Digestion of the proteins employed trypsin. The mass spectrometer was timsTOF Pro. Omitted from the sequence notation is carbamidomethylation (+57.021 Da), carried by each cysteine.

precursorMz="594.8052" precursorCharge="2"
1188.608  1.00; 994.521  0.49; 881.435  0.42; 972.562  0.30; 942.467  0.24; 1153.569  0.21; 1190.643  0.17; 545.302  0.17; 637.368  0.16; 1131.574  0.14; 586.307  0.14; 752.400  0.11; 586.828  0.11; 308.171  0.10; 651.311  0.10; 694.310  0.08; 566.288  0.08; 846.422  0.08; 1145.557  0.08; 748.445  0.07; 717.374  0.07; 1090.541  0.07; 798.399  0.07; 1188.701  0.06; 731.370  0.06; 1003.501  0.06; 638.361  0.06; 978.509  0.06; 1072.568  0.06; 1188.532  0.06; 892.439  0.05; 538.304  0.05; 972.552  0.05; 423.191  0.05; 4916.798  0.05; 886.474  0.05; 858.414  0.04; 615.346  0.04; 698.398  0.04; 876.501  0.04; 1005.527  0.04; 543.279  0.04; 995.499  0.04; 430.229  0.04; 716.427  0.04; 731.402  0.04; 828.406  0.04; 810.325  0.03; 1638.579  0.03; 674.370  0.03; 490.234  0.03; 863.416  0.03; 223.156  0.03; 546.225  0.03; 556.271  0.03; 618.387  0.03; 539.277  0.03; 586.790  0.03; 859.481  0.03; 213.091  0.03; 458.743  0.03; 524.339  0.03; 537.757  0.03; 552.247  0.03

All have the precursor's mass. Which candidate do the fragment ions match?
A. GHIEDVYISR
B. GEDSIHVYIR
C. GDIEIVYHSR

A. Matched b and y ion counts: 10 for A, 2 for B and 2 for C.

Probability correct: 0.99
Fragment annotation:
m/z 308.171: b3
m/z 538.304: y4
m/z 552.247: b5
m/z 566.288: y9++
m/z 637.368: y5
m/z 651.311: b6
m/z 752.400: y6
m/z 863.416: y7-H2O
m/z 881.435: y7
m/z 994.521: y8
m/z 1131.574: y9
m/z 1188.608: prec